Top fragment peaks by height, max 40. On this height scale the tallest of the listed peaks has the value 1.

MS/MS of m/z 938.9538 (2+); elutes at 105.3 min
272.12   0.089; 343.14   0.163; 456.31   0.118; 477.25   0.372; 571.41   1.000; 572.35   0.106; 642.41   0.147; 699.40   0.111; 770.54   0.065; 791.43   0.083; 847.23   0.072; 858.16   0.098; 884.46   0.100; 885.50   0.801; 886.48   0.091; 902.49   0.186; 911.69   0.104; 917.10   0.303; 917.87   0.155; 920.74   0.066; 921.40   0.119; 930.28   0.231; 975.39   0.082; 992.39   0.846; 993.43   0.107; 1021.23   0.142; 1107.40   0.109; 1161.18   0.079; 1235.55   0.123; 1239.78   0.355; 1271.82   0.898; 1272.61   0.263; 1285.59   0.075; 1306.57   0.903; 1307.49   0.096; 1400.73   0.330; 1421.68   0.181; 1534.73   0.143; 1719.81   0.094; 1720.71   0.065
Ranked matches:
#1 (tmt)-LLDAGADANAQDNM(ox)GR - confident, 99%
Chemical formula: C72[13C]4H126N23[15N]O29S
Calculated monoisotopic mass: 1875.8948 Da
Share of listed intensity explained: 58%
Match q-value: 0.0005
Protein match: Neurogenic locus notch homolog protein 2 (NOTCH2, Q04721)
Observed mass: 1875.893 Da
Order not fixed by the main ion series: N9-R16
What each peak is: 571.41 b3, 1306.57 y13, 992.39 y9, 885.50 b7, 930.28 prec-H2O²⁺, 1421.68 y14, 343.14 b1, 642.41 b4, 1534.73 y15, 1235.55 y12, 921.40 y8, 456.31 b2, 699.40 b5, 1107.40 y10, 993.43 y9 M+1, 572.35 b3 M+1, 1307.49 y13 M+1, 886.48 b7 M+1, 975.39 y9-NH3, 770.54 b6

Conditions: Sampled organism(s): Homo sapiens. Peptides were generated by digestion with trypsin. MS2 spectra: CID, acquired on Orbitrap Fusion. Fragment tolerance: 0.5 m/z.